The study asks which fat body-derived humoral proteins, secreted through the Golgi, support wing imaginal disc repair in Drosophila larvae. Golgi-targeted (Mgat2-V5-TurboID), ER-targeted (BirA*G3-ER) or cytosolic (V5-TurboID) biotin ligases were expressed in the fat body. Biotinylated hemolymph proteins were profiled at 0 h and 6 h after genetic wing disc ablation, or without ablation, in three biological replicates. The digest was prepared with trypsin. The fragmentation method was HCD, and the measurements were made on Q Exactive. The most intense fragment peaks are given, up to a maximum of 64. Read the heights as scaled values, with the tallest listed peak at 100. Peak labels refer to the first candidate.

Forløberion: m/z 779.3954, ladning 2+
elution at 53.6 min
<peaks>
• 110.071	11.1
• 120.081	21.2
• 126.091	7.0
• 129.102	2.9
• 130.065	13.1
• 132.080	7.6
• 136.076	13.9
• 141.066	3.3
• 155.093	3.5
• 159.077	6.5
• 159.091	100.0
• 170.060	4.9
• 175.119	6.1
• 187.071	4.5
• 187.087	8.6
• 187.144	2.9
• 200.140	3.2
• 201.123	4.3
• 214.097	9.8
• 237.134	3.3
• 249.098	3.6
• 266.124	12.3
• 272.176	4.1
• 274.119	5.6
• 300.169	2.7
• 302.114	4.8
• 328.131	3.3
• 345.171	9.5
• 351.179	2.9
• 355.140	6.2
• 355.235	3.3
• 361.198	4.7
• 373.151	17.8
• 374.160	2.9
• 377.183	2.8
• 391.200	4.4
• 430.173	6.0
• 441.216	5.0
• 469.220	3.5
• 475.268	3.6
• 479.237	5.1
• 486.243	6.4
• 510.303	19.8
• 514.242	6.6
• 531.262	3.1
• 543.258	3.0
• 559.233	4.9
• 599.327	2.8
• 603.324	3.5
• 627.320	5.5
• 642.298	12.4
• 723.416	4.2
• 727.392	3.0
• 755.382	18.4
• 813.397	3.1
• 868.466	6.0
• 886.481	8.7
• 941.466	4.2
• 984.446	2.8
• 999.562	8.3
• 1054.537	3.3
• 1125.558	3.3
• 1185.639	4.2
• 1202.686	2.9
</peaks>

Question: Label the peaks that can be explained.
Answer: 510.303 [y(4)], 723.416 [y(6)], 886.481 [y(7)], 999.562 [y(8)], 1185.639 [y(9)], 187.071 [b(2)], 373.151 [b(3)], 559.233 [b(4)], 355.235 [y(3)-H2O], 355.140 [b(3)-H2O], 159.077 [a(2)], 237.134 [internal-VH], 266.124 [internal-HQ], 272.176 [internal-WL-CO], 300.169 [internal-WL], 351.179 [internal-NVH], 377.183 [internal-YNV], 391.200 [internal-LYN], 479.237 [internal-NVHQ], 514.242 [internal-YNVH], 110.071 [imm(H)], 136.076 [imm(Y)], 159.091 [imm(W)]

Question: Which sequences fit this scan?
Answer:
1) GEWWLYNVHQLL	firm